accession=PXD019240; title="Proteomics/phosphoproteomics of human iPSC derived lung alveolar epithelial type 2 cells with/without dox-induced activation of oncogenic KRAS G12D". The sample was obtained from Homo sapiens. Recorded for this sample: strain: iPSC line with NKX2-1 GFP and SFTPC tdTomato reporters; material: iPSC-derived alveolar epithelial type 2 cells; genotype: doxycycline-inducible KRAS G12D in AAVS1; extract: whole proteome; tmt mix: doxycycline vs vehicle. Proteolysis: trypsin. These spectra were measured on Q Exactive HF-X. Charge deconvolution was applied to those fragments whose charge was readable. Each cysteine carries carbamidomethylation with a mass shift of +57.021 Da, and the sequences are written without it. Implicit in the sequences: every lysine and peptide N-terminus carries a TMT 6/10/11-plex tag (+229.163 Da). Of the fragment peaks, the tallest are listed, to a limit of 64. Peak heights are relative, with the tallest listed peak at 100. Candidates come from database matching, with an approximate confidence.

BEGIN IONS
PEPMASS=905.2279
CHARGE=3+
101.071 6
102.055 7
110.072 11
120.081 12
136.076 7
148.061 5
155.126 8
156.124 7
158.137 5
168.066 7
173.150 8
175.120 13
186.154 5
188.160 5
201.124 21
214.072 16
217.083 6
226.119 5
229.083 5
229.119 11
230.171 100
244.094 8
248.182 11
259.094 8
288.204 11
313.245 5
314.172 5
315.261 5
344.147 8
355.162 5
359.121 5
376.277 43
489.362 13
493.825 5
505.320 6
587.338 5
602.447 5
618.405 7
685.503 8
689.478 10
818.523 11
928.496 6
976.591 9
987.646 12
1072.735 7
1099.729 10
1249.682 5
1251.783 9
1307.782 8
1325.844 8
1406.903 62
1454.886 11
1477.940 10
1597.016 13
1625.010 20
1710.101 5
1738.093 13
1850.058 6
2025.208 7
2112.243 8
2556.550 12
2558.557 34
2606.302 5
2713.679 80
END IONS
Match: LAKKYDAFLASESLIK
Confidence: 0.99
Matched intensity: 55%
Backbone bonds with an ion: 9 of 15
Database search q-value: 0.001
Source protein: Large ribosomal subunit protein uL1 (RPL10A, P62906)
Protein positions: 103-118
Taxon: Homo sapiens
Precursor neutral mass: 2712.662 Da
Order not fixed by the main ion series: L1-D6, A10-S11
Marked peaks: [(102.055, "imm. E"), (120.081, "imm. F"), (136.076, "imm. Y"), (230.171, "intact tag"), (315.261, "a1"), (376.277, "y1"), (489.362, "y2"), (602.447, "y3"), (689.478, "y4"), (818.523, "y5"), (976.591, "y7"), (1307.782, "y10"), (1406.903, "b6"), (1477.940, "b7"), (1597.016, "a8"), (1625.010, "b8"), (1710.101, "a9"), (1738.093, "b9"), (2025.208, "b12"), (2112.243, "b13"), (2713.679, "prec")]